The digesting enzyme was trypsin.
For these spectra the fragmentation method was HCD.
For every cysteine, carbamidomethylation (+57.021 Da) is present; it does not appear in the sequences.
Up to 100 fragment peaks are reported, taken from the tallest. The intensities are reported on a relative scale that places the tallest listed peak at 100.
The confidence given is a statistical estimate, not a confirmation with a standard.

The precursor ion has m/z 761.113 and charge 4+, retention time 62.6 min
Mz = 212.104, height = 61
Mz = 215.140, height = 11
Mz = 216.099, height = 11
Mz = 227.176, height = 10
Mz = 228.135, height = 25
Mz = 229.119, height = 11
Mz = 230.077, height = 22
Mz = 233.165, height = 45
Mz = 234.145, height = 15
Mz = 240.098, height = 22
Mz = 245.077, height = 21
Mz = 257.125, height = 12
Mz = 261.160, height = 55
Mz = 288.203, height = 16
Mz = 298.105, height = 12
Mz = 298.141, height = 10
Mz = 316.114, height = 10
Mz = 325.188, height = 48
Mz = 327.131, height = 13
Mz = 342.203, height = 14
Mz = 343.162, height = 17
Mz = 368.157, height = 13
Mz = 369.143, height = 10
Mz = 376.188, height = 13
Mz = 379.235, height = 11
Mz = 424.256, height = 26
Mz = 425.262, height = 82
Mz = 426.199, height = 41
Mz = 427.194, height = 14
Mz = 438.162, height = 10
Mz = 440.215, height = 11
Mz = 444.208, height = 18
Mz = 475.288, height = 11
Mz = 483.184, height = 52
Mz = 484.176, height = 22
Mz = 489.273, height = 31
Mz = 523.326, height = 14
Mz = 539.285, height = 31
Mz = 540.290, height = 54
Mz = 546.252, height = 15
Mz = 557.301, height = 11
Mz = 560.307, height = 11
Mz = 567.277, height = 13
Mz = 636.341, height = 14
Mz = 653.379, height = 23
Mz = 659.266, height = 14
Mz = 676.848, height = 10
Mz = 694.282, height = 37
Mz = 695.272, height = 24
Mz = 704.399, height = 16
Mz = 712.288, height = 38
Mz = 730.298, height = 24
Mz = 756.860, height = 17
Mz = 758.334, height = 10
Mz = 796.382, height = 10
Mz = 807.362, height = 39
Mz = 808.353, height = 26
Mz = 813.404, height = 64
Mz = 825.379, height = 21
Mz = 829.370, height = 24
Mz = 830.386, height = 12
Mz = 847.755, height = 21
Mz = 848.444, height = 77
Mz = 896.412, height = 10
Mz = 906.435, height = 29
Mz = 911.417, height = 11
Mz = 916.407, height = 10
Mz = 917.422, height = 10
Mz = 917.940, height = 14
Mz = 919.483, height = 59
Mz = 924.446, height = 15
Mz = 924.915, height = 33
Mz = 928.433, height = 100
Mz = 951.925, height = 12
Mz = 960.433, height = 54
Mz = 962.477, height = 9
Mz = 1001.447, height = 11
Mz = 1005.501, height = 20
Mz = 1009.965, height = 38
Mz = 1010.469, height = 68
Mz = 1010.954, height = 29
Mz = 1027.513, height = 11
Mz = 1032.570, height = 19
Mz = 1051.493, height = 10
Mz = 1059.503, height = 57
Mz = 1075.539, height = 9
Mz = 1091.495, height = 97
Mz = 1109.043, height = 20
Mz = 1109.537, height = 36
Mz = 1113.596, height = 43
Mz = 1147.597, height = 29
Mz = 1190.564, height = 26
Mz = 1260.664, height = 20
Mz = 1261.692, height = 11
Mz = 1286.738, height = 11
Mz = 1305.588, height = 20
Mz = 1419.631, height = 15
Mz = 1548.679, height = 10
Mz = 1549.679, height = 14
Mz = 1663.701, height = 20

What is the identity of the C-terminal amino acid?
R, arginine.

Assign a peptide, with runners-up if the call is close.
{"QGAEDPNLVVVAGKDENDVYDCIDHLR": "99%"}

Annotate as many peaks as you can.
y7 (928.433), y8 (1091.495), y3 (425.262), y17++ isotope (1010.469), y6 (813.404), int(PN) (212.104), y18++ (1059.503), y16++ (960.433), y4 (540.290), b5-H2O (483.184), int(PNL) (325.188), b8-H2O (807.362), y17++ (1009.965), b7 (712.288), b7-H2O (694.282), y19++ isotope (1109.537), y15++ (924.915), b9-H2O (906.435), y9 (1190.564), b8-NH3 (808.353), int(PNLV) (424.256), int(NL) (228.135), b7-NH3 (695.272), y5 (653.379), b3-NH3 (240.098), int(ND) (230.077), y22+++ (847.755), b8 (825.379), int(ED) (245.077), y13 (1663.701), b10-H2O (1005.501), y10 (1305.588), y19++ (1109.043), p-NH3++++ (756.860), y2 (288.203), y8++ (546.252), b9 (924.446), y11 (1419.631), y12 isotope (1549.679), y5-NH3 (636.341), int(PNLVV) (523.326), b4-H2O (368.157), int(DPN) (327.131), y16-NH3++ (951.925), b3 (257.125), int(AED-H2O) (298.105), int(ID) (229.119), int(DPNL) (440.215), y17-NH3++ (1001.447), b4-NH3 (369.143), y14++ (896.412), y12 (1548.679), int(AED) (316.114), y6-NH3 (796.382), y15-NH3++ (916.407)
Likely interfering peptide: FLIDLASGGTAAAVSK [z=2] - y2 (234.145), b2 (261.160), y5 (475.288), b4 (489.273), y8 (704.399), y10 (848.444), y11 (919.483), y12 (1032.570), y13 (1147.597)